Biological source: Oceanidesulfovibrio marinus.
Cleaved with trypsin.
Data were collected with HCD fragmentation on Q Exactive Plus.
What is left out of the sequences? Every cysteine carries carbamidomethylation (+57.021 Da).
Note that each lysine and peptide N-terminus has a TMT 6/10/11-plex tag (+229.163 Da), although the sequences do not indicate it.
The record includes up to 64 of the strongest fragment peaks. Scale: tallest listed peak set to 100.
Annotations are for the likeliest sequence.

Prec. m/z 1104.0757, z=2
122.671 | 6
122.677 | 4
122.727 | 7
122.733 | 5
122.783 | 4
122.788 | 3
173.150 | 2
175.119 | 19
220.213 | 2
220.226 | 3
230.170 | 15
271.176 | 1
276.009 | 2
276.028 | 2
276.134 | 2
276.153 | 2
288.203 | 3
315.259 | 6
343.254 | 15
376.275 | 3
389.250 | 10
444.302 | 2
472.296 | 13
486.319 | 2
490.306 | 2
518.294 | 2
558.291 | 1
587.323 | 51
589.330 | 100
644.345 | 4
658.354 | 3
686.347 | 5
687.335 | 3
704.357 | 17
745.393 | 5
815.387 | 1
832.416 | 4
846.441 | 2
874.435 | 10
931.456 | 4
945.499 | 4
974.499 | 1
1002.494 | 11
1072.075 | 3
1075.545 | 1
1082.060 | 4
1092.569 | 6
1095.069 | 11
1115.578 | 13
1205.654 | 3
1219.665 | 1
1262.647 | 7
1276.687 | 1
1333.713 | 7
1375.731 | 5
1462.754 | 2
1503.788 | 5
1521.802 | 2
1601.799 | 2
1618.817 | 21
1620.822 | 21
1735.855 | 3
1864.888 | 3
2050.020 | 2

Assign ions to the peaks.
175.119 = y1, 288.203 = y2, 389.250 = y3, 518.294 = y4, 589.330 = y5, 704.357 = y6, 832.416 = y7, 945.499 = y8, 1092.569 = y9, 1205.654 = y10, 1276.687 = y11, 1333.713 = y12, 1462.754 = y13, 1620.822 = y15, 1735.855 = y16, 1864.888 = y17, 343.254 = b1, 472.296 = b2, 587.323 = b3, 644.345 = b4, 745.393 = b5, 874.435 = b6, 931.456 = b7, 1002.494 = b8, 1115.578 = b9, 1262.647 = b10, 1375.731 = b11, 1503.788 = b12, 1618.817 = b13, 271.176 = y2-NH3, 686.347 = y6-H2O, 687.335 = y6-NH3, 815.387 = y7-NH3, 1075.545 = y9-NH3, 658.354 = y12-H2O++, 1601.799 = b13-NH3, 315.259 = a1, 444.302 = a2, 846.441 = a6, 974.499 = a8, 1095.069 = precursor-H2O++, 230.170 = intact tag

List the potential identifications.
LEDGTEGAIFLQN(+0.98)AETIR
Confidence: high, 99%